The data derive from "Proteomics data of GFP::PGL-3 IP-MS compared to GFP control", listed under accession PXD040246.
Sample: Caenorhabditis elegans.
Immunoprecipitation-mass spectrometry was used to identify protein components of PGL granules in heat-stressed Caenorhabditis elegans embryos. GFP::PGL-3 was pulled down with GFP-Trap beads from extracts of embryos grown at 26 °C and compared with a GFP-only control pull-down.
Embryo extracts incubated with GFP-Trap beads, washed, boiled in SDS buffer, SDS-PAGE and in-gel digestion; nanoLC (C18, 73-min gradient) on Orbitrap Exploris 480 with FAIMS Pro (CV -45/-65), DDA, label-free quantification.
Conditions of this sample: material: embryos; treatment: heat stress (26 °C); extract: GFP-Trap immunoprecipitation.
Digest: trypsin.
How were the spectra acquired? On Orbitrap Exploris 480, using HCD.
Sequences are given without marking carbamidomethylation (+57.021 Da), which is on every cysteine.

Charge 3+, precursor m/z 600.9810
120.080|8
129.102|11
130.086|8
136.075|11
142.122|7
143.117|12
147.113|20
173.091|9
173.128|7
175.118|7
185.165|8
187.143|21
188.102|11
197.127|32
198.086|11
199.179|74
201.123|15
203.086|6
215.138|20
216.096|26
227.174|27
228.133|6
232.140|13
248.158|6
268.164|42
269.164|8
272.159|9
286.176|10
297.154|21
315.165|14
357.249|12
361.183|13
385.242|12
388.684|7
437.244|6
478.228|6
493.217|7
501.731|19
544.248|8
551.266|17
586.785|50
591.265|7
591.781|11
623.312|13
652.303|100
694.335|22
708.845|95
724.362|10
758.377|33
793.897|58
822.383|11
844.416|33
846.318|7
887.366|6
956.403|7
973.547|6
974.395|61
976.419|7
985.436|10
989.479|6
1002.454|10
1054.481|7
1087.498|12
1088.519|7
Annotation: 175.118 = y1; 232.140 = y2; 361.183 = y3; 388.684 = y7^2+; 1002.454 = y9; 501.731 = y9^2+; 551.266 = y10^2+; 586.785 = y11^2+; 652.303 = y12^2+; 708.845 = y13^2+; 758.377 = y14^2+; 793.897 = y15^2+; 844.416 = y16^2+; 215.138 = b2; 286.176 = b3; 385.242 = b4; 985.436 = y9-NH3; 493.217 = y9-NH3^2+; 197.127 = b2-H2O; 268.164 = b3-H2O; 187.143 = a2; 357.249 = a4; 173.091 = int TA; 203.086 = int MA; 272.159 = int TAV
Peptide: ITAVLMAVPEGSRDEGR, firm, 99%
Theoretical neutral mass: 1799.9200 Da
Error: +0.7 ppm
Explained intensity: 55%
Cleavages seen: 12 of 16
Order taken from the database: P9-E10, G11-D14